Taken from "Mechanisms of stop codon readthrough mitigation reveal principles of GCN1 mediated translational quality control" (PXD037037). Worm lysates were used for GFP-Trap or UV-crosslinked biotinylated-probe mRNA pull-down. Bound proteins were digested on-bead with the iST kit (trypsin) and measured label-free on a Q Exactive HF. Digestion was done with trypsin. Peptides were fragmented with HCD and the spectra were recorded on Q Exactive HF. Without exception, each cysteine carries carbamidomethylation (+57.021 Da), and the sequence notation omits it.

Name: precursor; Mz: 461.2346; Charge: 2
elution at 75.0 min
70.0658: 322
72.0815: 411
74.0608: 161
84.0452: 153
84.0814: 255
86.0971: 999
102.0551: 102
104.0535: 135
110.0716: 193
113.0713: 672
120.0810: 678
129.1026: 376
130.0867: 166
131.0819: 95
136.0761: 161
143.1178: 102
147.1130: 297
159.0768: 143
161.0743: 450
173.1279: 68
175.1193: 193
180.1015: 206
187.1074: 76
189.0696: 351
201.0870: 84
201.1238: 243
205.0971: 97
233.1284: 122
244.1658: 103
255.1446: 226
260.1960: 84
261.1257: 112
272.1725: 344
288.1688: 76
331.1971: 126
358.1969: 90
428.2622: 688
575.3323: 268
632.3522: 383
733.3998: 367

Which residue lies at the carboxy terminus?
Residue: arginine (R).

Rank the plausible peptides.
1) GMTGFGVPR [confident, 99%]

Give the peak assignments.
428.26 is y4 | 120.08 is immonium F | 161.07 is a2 | 72.08 is immonium V | 632.35 is y6 | 733.40 is y7 | 189.07 is b2 | 272.17 is y2 | 70.07 is immonium P | 575.33 is y5 | 255.14 is y2-NH3 | 175.12 is y1 | 74.06 is immonium T | 159.08 is int TG | 104.05 is immonium M | 205.10 is int GF | 131.08 is int TG-CO | 358.20 is y7-H2O(2+) | 288.17 is y5(2+)

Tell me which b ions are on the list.
b2.